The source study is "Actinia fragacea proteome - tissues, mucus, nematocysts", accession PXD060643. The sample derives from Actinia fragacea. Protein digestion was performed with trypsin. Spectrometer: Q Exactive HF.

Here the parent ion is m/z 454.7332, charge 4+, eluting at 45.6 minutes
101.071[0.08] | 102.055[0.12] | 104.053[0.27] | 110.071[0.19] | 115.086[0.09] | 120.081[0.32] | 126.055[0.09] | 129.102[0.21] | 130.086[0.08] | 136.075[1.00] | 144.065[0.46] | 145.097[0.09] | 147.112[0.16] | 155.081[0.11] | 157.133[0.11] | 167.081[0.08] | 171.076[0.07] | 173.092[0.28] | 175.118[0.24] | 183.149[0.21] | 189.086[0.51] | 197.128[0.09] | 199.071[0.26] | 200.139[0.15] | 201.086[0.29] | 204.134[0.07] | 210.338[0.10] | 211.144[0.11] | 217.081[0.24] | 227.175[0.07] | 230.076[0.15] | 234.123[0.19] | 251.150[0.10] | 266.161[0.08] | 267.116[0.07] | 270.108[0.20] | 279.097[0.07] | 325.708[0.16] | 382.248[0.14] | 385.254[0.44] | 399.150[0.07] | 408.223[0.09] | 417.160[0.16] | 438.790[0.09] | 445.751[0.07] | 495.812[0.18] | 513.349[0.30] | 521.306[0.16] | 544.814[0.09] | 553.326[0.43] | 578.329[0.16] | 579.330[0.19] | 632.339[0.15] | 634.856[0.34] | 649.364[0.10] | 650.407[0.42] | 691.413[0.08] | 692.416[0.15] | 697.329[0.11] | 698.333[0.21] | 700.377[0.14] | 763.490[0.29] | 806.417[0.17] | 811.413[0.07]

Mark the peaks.
y1 175.12, y3 385.25, y4 513.35, y5 650.41, y5²⁺ 325.71, y6 763.49, y6²⁺ 382.25, y7²⁺ 438.79, y8²⁺ 495.81, y9²⁺ 553.33, y10²⁺ 634.86, y11²⁺ 700.38, b2 217.08, b4 417.16, y9-NH3²⁺ 544.81, b2-H2O 199.07, b3-H2O 270.11, b4-H2O 399.15, a2 189.09, internal TA-CO 145.10, internal TA-H2O 155.08, internal TA 173.09, internal PL-CO 183.15, internal AE 201.09, internal PL 211.14, internal IL 227.18, internal DN 230.08, internal LH 251.15, internal HK 266.16, internal YD 279.10, immonium E 102.06, immonium M 104.05, immonium H 110.07, immonium Y 136.08

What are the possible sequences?
DTAEMYDNILHKPLR
Probability correct: 99%